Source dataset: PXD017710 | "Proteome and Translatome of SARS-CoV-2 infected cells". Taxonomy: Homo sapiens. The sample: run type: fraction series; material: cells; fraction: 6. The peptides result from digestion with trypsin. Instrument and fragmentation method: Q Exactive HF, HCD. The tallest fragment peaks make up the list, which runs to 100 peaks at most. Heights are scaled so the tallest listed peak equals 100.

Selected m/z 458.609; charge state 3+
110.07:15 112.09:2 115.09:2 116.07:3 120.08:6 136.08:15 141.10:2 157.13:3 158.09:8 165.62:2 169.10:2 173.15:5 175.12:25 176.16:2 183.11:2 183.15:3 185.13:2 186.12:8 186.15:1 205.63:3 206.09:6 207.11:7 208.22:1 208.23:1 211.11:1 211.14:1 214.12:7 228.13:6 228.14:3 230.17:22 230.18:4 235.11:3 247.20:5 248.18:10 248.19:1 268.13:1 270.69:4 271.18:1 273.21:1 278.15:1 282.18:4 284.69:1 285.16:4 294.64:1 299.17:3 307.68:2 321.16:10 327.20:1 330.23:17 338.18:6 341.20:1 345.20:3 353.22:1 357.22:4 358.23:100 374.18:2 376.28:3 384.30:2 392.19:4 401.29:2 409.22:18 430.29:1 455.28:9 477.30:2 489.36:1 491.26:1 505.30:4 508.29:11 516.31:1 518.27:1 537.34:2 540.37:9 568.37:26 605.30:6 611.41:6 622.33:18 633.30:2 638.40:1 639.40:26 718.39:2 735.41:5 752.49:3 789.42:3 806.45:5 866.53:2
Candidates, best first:
1. [+229.1629]-QPLALNVAYR | 0.99
Calculated monoisotopic mass: 1372.8030 Da; Explained intensity: 77%; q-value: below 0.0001; Source protein: Interleukin enhancer-binding factor 2 (ILF2, Q12905); Species: Homo sapiens; Precursor neutral mass: 1372.805 Da; Stretches of unproven order: none
Annotation: {"b1": 358.23, "b4": 639.40, "b3": 568.37, "y1": 175.12, "cleaved tag": 230.17, "y5": 622.33, "y3": 409.22, "a1": 330.23, "Imm-Y": 136.08, "y4": 508.29, "y2-NH3": 321.16, "b2": 455.28, "a3": 540.37, "internal NV-CO": 186.12, "y1-NH3": 158.09, "internal NV": 214.12, "internal AY-CO": 207.11, "y5-NH3": 605.30, "y2": 338.18, "internal LN": 228.13, "a4": 611.41, "y7": 806.45, "y6": 735.41, "y3-NH3": 392.19, "internal PLA": 282.18, "internal NVA": 285.16, "b5": 752.49, "internal PL-CO": 183.15, "internal AY": 235.11, "internal ALN": 299.17, "y7-NH3": 789.42, "internal LA-CO": 157.13, "b6": 866.53, "y6-NH3": 718.39, "Imm-R-NH3": 112.09, "internal LA": 185.13, "internal LNV": 327.20, "internal PL": 211.14, "y4-NH3": 491.26}